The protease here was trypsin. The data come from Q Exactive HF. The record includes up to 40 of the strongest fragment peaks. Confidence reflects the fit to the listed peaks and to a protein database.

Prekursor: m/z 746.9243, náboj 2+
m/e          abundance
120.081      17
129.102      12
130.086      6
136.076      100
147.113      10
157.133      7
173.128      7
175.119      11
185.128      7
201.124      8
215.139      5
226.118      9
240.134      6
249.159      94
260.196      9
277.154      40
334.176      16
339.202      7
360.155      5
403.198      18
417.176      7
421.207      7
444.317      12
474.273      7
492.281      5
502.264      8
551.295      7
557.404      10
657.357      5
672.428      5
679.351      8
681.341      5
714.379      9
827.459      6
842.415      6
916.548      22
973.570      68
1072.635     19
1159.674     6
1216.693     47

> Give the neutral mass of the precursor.
1491.834 Da, which is the difference m/z − 1.00728 multiplied by 2.

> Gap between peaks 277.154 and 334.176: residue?
Peak-to-peak difference 57.022; matches glycine (G), residue mass 57.021.

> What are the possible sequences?
YLGSVGPFDIALLK - firm

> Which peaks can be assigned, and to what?
147.113 = y1 +K; 260.196 = y2 +L; 444.317 = y4 +AL; 557.404 = y5 +I; 672.428 = y6 +D; 916.548 = y8 +PF; 973.570 = y9 +G; 1072.635 = y10 +V; 1159.674 = y11 +S; 1216.693 = y12 +G; 277.154 = b2 +YL; 334.176 = b3 +G; 421.207 = b4 +S; 129.102 = y1-H2O; 130.086 = y1-NH3; 403.198 = b4-H2O; 502.264 = b5-H2O; 249.159 = a2; 157.133 = int. IA-CO; 185.128 = int. IA; 360.155 = int. PFD; 417.176 = int. GPFD; 657.357 = int. PFDIAL; 120.081 = immonium F; 136.076 = immonium Y

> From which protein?
chymotrypsin (100118930, A0A7M6UPA8), residues 118 to 131.

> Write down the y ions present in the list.
y1, y2, y4, y5, y6, y8, y9, y10, y11 and y12.

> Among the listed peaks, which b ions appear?
b2, b3 and b4.

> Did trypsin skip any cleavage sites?
Missed cleavages: none.